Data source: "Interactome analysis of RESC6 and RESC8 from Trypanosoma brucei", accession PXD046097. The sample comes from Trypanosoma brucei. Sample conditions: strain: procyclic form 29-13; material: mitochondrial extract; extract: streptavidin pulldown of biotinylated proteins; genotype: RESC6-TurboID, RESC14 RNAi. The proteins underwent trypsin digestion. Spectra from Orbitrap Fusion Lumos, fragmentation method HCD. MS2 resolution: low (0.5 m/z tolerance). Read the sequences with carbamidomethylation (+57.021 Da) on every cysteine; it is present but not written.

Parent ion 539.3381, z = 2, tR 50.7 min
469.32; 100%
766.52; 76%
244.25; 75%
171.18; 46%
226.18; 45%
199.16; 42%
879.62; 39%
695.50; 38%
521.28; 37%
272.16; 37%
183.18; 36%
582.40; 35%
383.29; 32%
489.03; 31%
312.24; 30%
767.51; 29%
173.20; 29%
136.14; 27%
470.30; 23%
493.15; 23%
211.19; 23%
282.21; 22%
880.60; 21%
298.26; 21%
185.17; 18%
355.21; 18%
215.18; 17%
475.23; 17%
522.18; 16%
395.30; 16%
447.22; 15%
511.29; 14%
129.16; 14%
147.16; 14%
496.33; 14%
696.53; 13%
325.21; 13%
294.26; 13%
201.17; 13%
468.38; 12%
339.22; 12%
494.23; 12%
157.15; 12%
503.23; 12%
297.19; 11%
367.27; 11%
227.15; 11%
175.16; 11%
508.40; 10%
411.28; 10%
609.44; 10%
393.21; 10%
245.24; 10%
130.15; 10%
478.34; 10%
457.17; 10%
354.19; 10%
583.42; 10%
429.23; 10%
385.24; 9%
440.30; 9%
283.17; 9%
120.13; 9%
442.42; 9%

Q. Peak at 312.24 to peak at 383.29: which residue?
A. The gap is 71.05, which matches alanine (A), residue mass 71.04.

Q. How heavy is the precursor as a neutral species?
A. 1076.662 Da, found by subtracting 1.00728 from the m/z and multiplying the difference by 2.

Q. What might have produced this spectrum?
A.
  TPLALLPQPK (confidence 99%)

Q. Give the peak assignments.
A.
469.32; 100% [y4]
766.52; 76% [y7]
244.25; 75% [y2]
171.18; 46% [a2]
226.18; 45% [y2-18]
199.16; 42% [b2]
879.62; 39% [y8]
695.50; 38% [y6]
521.28; 37% [unknown]
272.16; 37% [unknown]
183.18; 36% [unknown]
582.40; 35% [y5]
383.29; 32% [b4]
489.03; 31% [y9^2]
312.24; 30% [b3]
767.51; 29% [y7 isotope]
173.20; 29% [unknown]
136.14; 27% [unknown]
470.30; 23% [y4 isotope]
493.15; 23% [unknown]
211.19; 23% [unknown]
282.21; 22% [unknown]
880.60; 21% [y8 isotope]
298.26; 21% [unknown]
185.17; 18% [unknown]
355.21; 18% [y3-17 or a4]
215.18; 17% [unknown]
475.23; 17% [unknown]
522.18; 16% [unknown]
395.30; 16% [unknown]
447.22; 15% [unknown]
511.29; 14% [unknown]
129.16; 14% [y1-18]
147.16; 14% [y1]
496.33; 14% [b5]
696.53; 13% [y6 isotope]
325.21; 13% [unknown]
294.26; 13% [b3-18]
201.17; 13% [unknown]
468.38; 12% [a5]
339.22; 12% [unknown]
494.23; 12% [unknown]
157.15; 12% [unknown]
503.23; 12% [unknown]
297.19; 11% [unknown]
367.27; 11% [unknown]
227.15; 11% [unknown]
175.16; 11% [unknown]
508.40; 10% [unknown]
411.28; 10% [unknown]
609.44; 10% [b6]
393.21; 10% [unknown]
245.24; 10% [unknown]
130.15; 10% [unknown]
478.34; 10% [b5-18]
457.17; 10% [unknown]
354.19; 10% [unknown]
583.42; 10% [y5 isotope]
429.23; 10% [unknown]
385.24; 9% [unknown]
440.30; 9% [y8^2]
283.17; 9% [unknown]
120.13; 9% [unknown]
442.42; 9% [unknown]

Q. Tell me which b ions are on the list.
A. b2, b3, b4, b5 and b6.

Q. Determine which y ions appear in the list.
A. y1, y2, y4, y5, y6, y7, y8 and y9.

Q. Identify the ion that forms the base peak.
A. The signal at m/z 469.32 is annotated y4: the last 4 residues (PQPK), charge 1+.